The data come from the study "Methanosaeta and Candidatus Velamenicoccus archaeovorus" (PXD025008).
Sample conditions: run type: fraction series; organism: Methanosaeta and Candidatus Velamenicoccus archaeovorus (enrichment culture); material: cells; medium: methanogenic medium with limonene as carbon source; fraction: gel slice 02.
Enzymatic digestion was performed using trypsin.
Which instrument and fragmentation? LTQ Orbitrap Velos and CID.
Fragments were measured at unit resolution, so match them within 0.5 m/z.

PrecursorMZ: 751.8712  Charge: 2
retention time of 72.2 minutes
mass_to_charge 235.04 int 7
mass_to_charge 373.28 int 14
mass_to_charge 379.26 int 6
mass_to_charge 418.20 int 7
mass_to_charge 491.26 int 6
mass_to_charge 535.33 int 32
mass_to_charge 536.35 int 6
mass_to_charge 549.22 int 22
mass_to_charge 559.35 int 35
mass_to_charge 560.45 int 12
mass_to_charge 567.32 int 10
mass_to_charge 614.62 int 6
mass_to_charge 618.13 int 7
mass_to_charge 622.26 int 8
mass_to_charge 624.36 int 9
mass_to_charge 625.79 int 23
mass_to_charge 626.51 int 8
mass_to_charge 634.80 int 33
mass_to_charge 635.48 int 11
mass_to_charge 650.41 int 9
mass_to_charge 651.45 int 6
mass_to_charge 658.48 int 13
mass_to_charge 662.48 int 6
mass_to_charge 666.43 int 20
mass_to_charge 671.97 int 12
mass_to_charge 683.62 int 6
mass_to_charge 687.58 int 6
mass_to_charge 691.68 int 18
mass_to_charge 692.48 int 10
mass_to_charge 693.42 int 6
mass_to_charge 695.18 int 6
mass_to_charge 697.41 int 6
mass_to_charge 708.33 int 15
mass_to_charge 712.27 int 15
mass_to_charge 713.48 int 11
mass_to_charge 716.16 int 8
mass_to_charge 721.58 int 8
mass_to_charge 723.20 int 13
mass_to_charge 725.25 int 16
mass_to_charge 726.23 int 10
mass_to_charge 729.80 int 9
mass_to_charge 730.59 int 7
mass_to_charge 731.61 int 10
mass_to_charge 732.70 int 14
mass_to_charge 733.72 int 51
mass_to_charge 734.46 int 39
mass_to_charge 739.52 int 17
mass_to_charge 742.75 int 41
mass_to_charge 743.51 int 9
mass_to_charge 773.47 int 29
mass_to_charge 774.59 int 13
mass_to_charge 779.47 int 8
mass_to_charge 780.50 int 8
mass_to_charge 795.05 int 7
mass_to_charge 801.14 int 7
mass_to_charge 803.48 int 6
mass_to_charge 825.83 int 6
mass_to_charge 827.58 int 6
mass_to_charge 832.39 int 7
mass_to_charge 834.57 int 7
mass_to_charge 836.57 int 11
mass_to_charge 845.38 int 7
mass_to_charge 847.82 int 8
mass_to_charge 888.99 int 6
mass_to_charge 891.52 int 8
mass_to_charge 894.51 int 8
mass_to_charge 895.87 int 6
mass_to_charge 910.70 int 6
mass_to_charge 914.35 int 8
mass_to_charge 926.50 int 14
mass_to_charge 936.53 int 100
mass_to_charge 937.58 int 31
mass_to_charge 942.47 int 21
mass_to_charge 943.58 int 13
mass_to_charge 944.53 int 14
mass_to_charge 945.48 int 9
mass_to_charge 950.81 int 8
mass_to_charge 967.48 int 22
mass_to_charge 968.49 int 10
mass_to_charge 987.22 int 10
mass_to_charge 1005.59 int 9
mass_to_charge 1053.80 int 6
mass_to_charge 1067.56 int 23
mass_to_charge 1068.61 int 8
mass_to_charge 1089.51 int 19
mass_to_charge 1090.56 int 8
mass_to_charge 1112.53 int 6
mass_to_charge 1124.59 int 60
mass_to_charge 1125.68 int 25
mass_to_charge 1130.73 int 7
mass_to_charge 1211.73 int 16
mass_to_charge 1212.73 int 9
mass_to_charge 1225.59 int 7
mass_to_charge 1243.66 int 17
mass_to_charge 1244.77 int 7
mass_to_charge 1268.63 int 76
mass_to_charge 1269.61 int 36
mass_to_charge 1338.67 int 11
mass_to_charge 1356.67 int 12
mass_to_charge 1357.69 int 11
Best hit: SFGSGMYDVWLLK (prob. 0.99)
Elemental formula: C71H103N15O19S | Calculated mass: 1501.7275 Da | Error: +0.2 ppm | Intensity explained: 51% | Bonds covered: 12 of 12 | Neutral mass: 1501.728 Da
Matched peaks: y7 at 936.53, y11 at 1268.63, y9 at 1124.59, parent-H2O^2+ at 742.75, y11 13C at 1269.61, y4 at 559.35, y11^2+ at 634.80, y7 13C at 937.58, y6 at 773.47, y9 13C at 1125.68, y8 at 1067.56, b6-H2O at 549.22, b11 at 1243.66, y10 at 1211.73, y12^2+ at 708.33, b7-H2O at 712.27, b9 at 944.53, y3 at 373.28, y6 13C at 774.59, y5 at 658.48, y4 13C at 560.45, b12 at 1356.67, b12 13C at 1357.69, b12-H2O at 1338.67, b6 at 567.32, y10 13C at 1212.73, b9 13C at 945.48, y8 13C at 1068.61, b8 at 845.38, b11-H2O at 1225.59, b5-H2O at 418.20, b2 at 235.04, b11 13C at 1244.77, b10-H2O at 1112.53, b4 at 379.26